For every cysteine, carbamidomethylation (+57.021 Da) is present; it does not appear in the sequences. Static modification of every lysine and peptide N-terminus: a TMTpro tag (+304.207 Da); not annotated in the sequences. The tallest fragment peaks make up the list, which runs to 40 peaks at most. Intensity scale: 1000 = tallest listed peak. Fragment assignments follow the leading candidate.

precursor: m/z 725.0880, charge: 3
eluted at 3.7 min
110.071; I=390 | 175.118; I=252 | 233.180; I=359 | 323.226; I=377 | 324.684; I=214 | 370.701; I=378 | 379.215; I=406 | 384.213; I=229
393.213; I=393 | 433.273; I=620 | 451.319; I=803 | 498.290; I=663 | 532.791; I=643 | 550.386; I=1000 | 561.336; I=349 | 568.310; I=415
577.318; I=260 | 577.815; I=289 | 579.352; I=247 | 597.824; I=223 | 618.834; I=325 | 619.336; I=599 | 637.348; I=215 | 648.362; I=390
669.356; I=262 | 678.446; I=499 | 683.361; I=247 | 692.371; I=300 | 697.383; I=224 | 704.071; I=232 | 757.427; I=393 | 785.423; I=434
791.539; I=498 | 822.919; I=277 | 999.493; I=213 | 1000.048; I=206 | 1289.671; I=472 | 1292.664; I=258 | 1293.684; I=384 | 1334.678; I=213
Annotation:
110.071 immonium H
384.213 b4-H2O^2
393.213 b4^2
433.273 b1
451.319 y1
498.290 b6^2
532.791 b7-H2O^2
550.386 y2
561.336 b2
568.310 b8-H2O^2
577.318 b8^2
577.815 b8^2 13C
618.834 b9-H2O^2
619.336 b9-NH3^2
648.362 b3
678.446 y3
683.361 b10-NH3^2
757.427 a4
785.423 b4
791.539 y4
Peptide matches:
1. QQSHPLSATQIQVK 99%
Mods: only the fixed ones
Elemental formula: C83[13C]14H163N23[15N]4O28
Precursor error: -4.1 ppm
Backbone bonds with an ion: 10 of 13
Source protein: Spectrin alpha chain, non-erythrocytic 1 (SPTAN1, Q13813)
Position in protein: 322-335
Protein's organism: Homo sapiens
Precursor neutral mass: 2172.242 Da
Stretches of unproven order: P5-L6, S7-A8, T9-Q10

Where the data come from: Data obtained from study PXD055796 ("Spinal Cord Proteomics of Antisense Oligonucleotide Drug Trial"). The sample under study is from Homo sapiens. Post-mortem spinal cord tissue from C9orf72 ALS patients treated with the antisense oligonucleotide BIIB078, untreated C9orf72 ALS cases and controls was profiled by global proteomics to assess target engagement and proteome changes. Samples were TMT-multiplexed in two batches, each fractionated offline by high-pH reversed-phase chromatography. The protease used was trypsin. Instrument: Orbitrap Astral (fragmentation by HCD).